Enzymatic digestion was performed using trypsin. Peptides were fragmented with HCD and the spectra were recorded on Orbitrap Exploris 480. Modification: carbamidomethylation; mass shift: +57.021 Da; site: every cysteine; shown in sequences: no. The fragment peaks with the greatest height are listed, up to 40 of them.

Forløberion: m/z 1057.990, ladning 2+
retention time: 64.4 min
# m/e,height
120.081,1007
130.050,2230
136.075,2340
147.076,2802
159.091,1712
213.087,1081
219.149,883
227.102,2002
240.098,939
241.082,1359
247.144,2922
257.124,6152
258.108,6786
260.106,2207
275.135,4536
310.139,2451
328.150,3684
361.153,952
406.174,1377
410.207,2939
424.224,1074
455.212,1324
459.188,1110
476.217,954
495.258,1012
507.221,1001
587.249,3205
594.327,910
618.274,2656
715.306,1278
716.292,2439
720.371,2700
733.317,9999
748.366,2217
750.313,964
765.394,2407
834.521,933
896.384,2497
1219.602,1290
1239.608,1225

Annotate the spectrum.
120.081 immonium F
130.050 y1-17
136.075 immonium Y
147.076 y1
213.087 internal-PD
219.149 a2
227.102 internal-PE
247.144 b2
257.124 y2-18
258.108 y2-17
260.106 internal-MQ
275.135 y2
310.139 internal-PET-18
328.150 internal-PET
361.153 internal-TMQ
406.174 y3
410.207 b3
424.224 internal-FYL
455.212 internal-PDIE
459.188 internal-PETM
495.258 internal-FYLA
507.221 y4
587.249 internal-PETMQ
594.327 b5
618.274 internal-PDIEY
715.306 y6-18
716.292 y6-17
733.317 y6
748.366 b7-17
765.394 b7
896.384 y7
1219.602 b11

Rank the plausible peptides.
1) VFYLAGNPDIEYPETMQQ: almost certain, 99%

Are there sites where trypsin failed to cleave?
There are none.

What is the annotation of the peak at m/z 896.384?
Assignment for m/z 896.384: y7, i.e. the last 7 residues (YPETMQQ), charge 1+.

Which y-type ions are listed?
y1, y2, y3, y4, y6 and y7.